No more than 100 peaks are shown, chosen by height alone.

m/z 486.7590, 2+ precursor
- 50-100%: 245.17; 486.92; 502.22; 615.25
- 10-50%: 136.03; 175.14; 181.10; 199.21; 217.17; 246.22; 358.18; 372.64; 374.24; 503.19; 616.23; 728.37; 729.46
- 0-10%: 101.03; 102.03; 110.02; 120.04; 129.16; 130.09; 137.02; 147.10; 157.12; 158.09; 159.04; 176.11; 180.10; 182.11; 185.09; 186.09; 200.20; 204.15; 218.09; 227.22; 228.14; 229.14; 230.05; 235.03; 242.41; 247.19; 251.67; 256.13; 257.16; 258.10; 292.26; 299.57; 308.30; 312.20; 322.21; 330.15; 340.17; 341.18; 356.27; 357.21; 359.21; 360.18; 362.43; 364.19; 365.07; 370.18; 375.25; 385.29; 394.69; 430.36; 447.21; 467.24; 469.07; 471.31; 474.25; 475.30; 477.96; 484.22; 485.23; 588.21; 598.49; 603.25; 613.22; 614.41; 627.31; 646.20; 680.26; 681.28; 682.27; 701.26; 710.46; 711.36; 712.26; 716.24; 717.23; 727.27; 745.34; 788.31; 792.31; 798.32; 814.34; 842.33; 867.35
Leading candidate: DELLQQAR (prob. 99%)
PTMs: none | Calculated monoisotopic mass: 971.5036 Da | Bond coverage: 5 of 7 | From protein: E3 ubiquitin-protein ligase AMFR (AMFR, Q9UKV5) | Residues: 587-594 | Taxon: Homo sapiens | Neutral mass: 971.503 Da | Order taken from the database: D1-E2, Q6-A7
Annotation:
m/z 175.14: y1
m/z 217.17: a2
m/z 245.17: b2
m/z 330.15: a3
m/z 340.17: b3-H2O
m/z 358.18: b3
m/z 359.21: b3 isotope
m/z 374.24: y3
m/z 375.25: y3 isotope
m/z 471.31: b4
m/z 477.96: parent-H2O^2+
m/z 502.22: y4
m/z 503.19: y4 isotope
m/z 615.25: y5
m/z 616.23: y5 isotope
m/z 728.37: y6
m/z 729.46: y6 isotope

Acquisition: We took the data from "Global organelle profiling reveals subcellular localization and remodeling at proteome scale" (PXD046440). The study covers Homo sapiens and Human coronavirus OC43. Conditions of this sample: strain: HEK293; material: cells. Protease used: trypsin. Tandem mass spectra were obtained on Orbitrap Fusion Lumos by means of HCD fragmentation. Fragments were measured at unit resolution, so match them within 0.5 m/z.